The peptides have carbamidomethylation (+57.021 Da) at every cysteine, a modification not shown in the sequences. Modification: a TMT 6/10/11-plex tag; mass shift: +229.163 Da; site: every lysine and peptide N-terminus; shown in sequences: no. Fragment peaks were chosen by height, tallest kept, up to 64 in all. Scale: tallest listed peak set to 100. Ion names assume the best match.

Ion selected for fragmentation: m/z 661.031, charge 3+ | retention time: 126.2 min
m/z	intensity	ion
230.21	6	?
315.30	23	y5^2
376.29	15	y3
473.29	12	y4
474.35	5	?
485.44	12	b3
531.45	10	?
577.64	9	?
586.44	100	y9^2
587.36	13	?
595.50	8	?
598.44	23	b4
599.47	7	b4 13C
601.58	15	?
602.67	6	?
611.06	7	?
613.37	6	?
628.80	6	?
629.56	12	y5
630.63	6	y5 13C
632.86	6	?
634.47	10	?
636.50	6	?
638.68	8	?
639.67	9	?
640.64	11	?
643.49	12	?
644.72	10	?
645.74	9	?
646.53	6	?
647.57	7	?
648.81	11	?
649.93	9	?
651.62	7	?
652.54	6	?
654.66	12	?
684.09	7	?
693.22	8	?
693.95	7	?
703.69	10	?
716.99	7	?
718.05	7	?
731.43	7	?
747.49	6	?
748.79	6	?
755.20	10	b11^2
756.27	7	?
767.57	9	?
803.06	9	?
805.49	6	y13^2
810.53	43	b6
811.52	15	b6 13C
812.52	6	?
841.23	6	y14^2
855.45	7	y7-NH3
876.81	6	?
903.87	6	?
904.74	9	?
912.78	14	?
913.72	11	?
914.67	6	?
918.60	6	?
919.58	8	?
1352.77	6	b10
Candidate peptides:
* AALIPDWLQDRPSNR (confidence 0.99)
PTMs: only the fixed ones | Molecular formula: C85[13C]4H142N25[15N]O25 | Explained intensity: 44% | Cleavages seen: 8 of 14 | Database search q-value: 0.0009 | Protein: Transient receptor potential cation channel subfamily M member 7 (TRPM7, Q96QT4) | Protein positions: 1515-1529 | Organism: Homo sapiens | Measured neutral mass: 1980.071 Da | Order taken from the database: P5-D6, W7-D10, S13-R15

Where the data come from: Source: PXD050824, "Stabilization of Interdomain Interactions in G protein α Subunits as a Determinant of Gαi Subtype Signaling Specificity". The sample comes from Homo sapiens. The digest was prepared with trypsin. Acquired on Orbitrap Fusion with CID. Fragment m/z values are accurate only to about 0.5.